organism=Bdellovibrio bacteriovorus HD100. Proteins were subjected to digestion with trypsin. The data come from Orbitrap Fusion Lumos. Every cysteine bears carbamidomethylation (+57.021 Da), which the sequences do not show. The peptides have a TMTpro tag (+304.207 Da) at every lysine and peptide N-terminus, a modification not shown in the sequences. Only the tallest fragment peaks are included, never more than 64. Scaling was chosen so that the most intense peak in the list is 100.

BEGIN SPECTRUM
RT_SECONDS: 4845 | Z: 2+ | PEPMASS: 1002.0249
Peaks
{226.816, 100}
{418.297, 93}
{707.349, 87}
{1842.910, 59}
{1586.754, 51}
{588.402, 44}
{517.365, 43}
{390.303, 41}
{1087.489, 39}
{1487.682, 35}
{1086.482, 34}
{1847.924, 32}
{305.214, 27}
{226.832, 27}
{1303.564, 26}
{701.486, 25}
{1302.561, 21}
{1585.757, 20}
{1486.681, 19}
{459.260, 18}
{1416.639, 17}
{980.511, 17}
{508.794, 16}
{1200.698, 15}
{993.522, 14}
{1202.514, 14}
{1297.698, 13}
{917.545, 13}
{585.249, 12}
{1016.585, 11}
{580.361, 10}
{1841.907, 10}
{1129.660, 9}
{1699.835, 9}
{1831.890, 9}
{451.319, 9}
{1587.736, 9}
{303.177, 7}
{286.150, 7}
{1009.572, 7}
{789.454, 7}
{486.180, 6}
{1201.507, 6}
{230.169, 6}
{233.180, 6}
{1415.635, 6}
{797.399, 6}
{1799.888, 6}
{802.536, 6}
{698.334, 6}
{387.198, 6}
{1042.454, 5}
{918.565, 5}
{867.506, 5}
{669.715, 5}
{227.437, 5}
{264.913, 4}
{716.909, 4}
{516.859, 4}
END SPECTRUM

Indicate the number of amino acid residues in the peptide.
Residues: 15.

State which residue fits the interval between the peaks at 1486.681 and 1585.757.
A residue mass of 99.068, that of valine (V), matches the observed gap of 99.076.

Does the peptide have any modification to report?
Negative.

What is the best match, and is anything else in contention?
  IVAITDTYDAMTTQR (prob. 0.99)

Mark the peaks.
- y2-NH3, 286.15
- y2, 303.18
- cleaved tag, 305.21
- y3-NH3, 387.20
- a1, 390.30
- b1, 418.30
- b2, 517.37
- b3, 588.40
- b4, 701.49
- y6, 707.35
- b5, 802.54
- y9, 1086.48
- y9 M+1, 1087.49
- y10, 1201.51
- y11, 1302.56
- y11 M+1, 1303.56
- y12, 1415.64
- y13, 1486.68
- y14, 1585.76

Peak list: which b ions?
b1, b2, b3, b4 and b5.